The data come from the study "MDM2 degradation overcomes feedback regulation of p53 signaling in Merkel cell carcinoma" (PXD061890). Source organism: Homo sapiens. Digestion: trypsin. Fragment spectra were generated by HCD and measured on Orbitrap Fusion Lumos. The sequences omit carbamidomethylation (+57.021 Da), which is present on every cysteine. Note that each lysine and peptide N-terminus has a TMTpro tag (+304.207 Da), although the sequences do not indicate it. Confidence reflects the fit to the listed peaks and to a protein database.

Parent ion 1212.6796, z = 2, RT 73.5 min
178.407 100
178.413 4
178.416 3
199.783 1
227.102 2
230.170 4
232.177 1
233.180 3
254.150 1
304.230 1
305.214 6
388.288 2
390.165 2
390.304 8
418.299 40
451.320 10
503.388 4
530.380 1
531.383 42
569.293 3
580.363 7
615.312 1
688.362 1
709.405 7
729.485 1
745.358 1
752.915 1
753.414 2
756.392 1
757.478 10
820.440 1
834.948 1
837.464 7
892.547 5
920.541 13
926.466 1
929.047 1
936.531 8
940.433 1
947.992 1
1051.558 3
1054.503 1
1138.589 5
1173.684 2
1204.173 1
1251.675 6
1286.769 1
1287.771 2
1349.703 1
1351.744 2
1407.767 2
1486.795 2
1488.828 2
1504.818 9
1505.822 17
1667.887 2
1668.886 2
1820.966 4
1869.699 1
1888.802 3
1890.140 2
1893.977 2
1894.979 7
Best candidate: LLPEYPGVLSDVQEEK
How sure: 99%
Molecular formula: C98[13C]14H180N20[15N]4O34
Precursor mass error: +0.1 ppm
Explained intensity: 57%
Bond coverage: 13 of 15
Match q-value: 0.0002
From protein: Dihydrofolate reductase (DHFR, P00374)
Protein positions: 159-174
Taxon: Homo sapiens
What each peak is: 531.383 = b2, 418.299 = b1, 920.541 = b5, 451.320 = y1, 757.478 = b4, 1504.818 = y11, 936.531 = y5, 390.304 = a1, 580.363 = y2, 837.464 = y4, 709.405 = y3, 305.214 = cleaved tag, 1251.675 = y8, 1138.589 = y7, 892.547 = a5, 503.388 = a2, 1051.558 = y6, 569.293 = internal PGVLSD, 1668.886 = y12 13C, 1488.828 = b11, 753.414 = y11^2 13C, 1173.684 = b8, 1667.887 = y12, 1893.977 = y14, 390.165 = internal PEY, 1407.767 = y10, 1287.771 = b9 13C, 1486.795 = y11-H2O, 227.102 = internal PE, 1286.769 = b9, 1204.173 = precursor-NH3^2, 729.485 = a4, 820.440 = y4-NH3, 752.915 = y11^2, 254.150 = internal PGV